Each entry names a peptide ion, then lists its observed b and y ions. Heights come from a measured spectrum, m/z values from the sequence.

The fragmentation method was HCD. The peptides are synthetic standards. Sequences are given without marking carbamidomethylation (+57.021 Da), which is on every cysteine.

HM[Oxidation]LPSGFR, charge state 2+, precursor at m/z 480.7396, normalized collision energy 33
175.119 18 y1
282.150 2 y5++
285.102 33 b2
379.209 3 y3
398.186 5 b3
466.241 5 y4
563.294 100 y5
639.292 2 b6
676.378 94 y6
786.360 1 b7
823.413 25 y7

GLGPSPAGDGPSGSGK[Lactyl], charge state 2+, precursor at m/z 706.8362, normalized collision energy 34
171.113 100 b2
228.134 36 b3
276.155 14 y2
325.187 24 b4
417.185 13 y9++
678.326 89 y15++
906.432 21 b11
993.464 32 b12
1050.485 88 b13

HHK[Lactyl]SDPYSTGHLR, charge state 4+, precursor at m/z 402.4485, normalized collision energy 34
138.066 3 b2++
175.119 100 y1
213.135 4 y3++
224.126 7 y6+++
238.124 5 b3++
241.645 3 y4++
275.125 38 b2
281.640 11 b4++
288.203 14 y2
292.169 6 y5++
310.831 3 y8+++
335.685 7 y6++
339.154 16 b5++
387.680 3 b6++
417.217 6 y7++
425.262 6 y3
465.743 2 y8++
475.241 4 b3
482.283 26 y4
562.273 5 b4
583.331 14 y5
670.363 42 y6
677.300 15 b5
833.426 23 y7

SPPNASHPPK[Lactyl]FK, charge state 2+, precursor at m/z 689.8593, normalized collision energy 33
147.113 16 y1
185.092 39 b2
294.181 9 y2
591.350 9 y4
597.817 18 y10++
646.343 45 y11++
688.403 100 y5
691.316 11 b7
825.462 11 y6
1097.574 8 y9
1194.627 64 y10

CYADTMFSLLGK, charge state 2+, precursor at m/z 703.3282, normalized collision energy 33
147.113 23 y1
204.134 55 y2
317.218 51 y3
324.101 73 b2
395.138 58 b3
430.302 22 y4
510.165 15 b4
517.334 47 y5
611.213 6 b5
664.403 39 y6
795.443 23 y7
896.491 42 y8
1011.518 59 y9
1082.555 100 y10
1245.618 11 y11

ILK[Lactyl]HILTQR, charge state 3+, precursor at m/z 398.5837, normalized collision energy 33
175.119 51 y1
227.175 10 b2
303.178 11 y2
384.230 59 y6++
404.225 41 y3
427.292 4 b3
484.288 29 y7++
517.309 100 y4
540.830 5 y8++
564.350 11 b4
630.393 91 y5
767.452 84 y6
967.568 5 y7

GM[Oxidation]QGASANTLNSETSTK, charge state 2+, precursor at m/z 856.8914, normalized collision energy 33
147.113 36 y1
205.064 63 b2
333.123 29 b3
335.193 40 y3
390.144 19 b4
436.240 56 y4
461.181 18 b5
565.283 20 y5
652.315 69 y6
766.358 73 y7
879.442 48 y8
980.490 64 y9
1094.532 93 y10
1165.570 74 y11
1252.602 100 y12
1323.639 37 y13
1380.660 70 y14

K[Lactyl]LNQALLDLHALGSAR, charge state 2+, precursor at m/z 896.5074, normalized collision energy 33
175.119 48 y1
246.156 7 y2
314.207 47 b2
390.210 40 y4
428.250 42 b3
503.294 25 y5
556.309 17 b4
574.331 45 y6
627.346 35 b5
711.390 54 y7
739.907 23 y14++
796.449 11 y15++
809.452 6 b15++
824.474 81 y8
939.501 81 y9
1052.585 98 y10
1165.669 100 y11
1218.684 8 b10
1236.706 80 y12
1289.721 8 b11
1364.765 39 y13
1478.807 44 y14
1591.891 14 y15

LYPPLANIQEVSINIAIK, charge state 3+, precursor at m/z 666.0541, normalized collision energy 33
147.113 29 y1
260.197 20 y2
277.155 28 b2
331.234 26 y3
444.318 10 y4
558.361 38 y5
671.445 21 y6
758.477 100 y7
769.424 16 b7
857.545 53 y8
860.504 35 y16++
986.588 49 y9
1114.647 16 y10

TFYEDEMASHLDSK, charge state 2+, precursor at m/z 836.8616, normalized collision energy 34
147.113 20 y1
234.145 45 y2
249.123 100 b2
349.172 19 y3
412.187 14 b3
462.256 20 y4
599.315 35 y5
686.347 35 y6
712.804 6 y12++
757.384 37 y7
888.424 33 y8
1017.467 19 y9
1132.494 51 y10
1261.536 41 y11
1424.600 42 y12
1439.578 4 b12